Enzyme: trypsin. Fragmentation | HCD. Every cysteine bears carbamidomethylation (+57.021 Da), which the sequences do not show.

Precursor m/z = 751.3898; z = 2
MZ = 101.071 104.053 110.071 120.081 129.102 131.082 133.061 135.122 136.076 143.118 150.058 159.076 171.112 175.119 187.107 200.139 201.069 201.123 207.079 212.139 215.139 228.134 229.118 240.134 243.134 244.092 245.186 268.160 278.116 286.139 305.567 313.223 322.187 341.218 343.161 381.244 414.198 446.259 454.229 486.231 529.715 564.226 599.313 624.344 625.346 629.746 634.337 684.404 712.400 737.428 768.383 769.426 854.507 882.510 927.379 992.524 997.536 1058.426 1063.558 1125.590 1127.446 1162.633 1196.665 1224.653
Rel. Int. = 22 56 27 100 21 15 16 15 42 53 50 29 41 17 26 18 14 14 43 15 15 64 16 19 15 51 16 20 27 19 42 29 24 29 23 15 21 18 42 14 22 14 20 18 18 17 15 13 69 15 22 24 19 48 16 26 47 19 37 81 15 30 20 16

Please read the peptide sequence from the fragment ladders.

Charge 2+ and m/z 751.3898 put the neutral mass of the precursor at 1500.765 Da.

y-ion ladder, read starting at the C-terminus, from H2O plus a proton (19.018):
y1 150.058: +131.040 = M
y2 207.079: +57.021 = G
y3 278.116: +71.037 = A
From the final y ion to the whole peptide (MH+): 1223.66 = a gap, not read here

b series, N-terminal end first, starting from the mass of a proton (1.007):
b 486.231: +485.224 = a gap, not read here
b 599.313: +113.082 = L/I
b 712.400: +113.087 = L/I
b 769.426: +57.026 = G
b 882.510: +113.084 = L/I
b 997.536: +115.026 = D
b 1125.590: +128.054 = Q
b 1224.653: +99.063 = V
MH+ - H2O - last b ion: 259.11 = perhaps C(+57.02) + V, or M + Q (order unknown)

These steps get as far as [gap 485.224]LLGLDQVAGM, leaving the gaps open. Mass does not tell L from I, so L stands for either.

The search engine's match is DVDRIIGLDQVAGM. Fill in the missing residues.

485.224: DVDR, 485.223 by calculation
The peptide's calculated mass is 1500.761 Da.

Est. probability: 99%
Peak labels: 101.07 (Imm-Q), 104.05 (Imm-M), 150.06 (y1), 187.11 (a2), 207.08 (y2), 228.13 (internal VAG), 278.12 (y3), 286.14 (internal GLD), 343.16 (internal DQV), 414.20 (internal GLDQ), 486.23 (b4), 599.31 (b5), 684.40 (a6), 712.40 (b6), 769.43 (b7), 854.51 (a8), 882.51 (b8), 997.54 (b9), 1125.59 (b10), 1196.67 (a11), 1224.65 (b11)